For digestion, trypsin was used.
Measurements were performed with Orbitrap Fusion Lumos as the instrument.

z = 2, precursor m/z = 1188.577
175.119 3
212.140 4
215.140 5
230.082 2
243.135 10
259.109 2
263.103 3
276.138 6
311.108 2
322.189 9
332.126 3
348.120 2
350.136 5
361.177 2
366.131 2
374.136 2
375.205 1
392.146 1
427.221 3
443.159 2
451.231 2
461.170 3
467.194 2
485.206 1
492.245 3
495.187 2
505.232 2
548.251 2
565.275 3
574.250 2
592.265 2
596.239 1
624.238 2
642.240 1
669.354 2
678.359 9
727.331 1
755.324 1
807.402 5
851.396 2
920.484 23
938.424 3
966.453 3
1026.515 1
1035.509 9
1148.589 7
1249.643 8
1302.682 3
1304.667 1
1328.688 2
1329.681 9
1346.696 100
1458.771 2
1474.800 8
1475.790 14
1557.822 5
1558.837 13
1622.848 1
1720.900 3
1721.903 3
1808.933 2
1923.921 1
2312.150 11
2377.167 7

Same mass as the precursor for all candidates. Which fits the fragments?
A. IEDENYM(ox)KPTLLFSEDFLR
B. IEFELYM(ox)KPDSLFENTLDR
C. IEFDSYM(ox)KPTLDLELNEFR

IEFDSYM(ox)KPTLDLELNEFR, choice C.

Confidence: 99%
Ion assignments: 1346.70 -> y11 | 920.48 -> y7 | 243.14 -> b2 | 1035.51 -> y8 | 678.36 -> y5 | 322.19 -> y2 | 1329.68 -> y11-NH3 | 1249.64 -> y10 | 1474.80 -> y12 | 1148.59 -> y9 | 276.14 -> internal-M(ox)K | 350.14 -> internal-FDS | 1557.82 -> y13-CH4SO | 215.14 -> a2 | 807.40 -> y6 | 175.12 -> y1 | 1721.90 -> y14-CH4SO iso1 | 427.22 -> internal-PTLD | 565.28 -> y4 | 1720.90 -> y14-CH4SO | 332.13 -> internal-FDS-H2O | 966.45 -> b8-CH4SO | 263.10 -> internal-FD | 311.11 -> internal-YM(ox) | 348.12 -> internal-DSY-H2O | 1328.69 -> y11-H2O | 451.23 -> y3 | 548.25 -> y4-NH3 | 374.14 -> internal-EFD-H2O | 574.25 -> b5-H2O | 592.27 -> b5 | 505.23 -> b4 | 366.13 -> internal-DSY | 755.32 -> b6 | 392.15 -> internal-EFD | 727.33 -> a6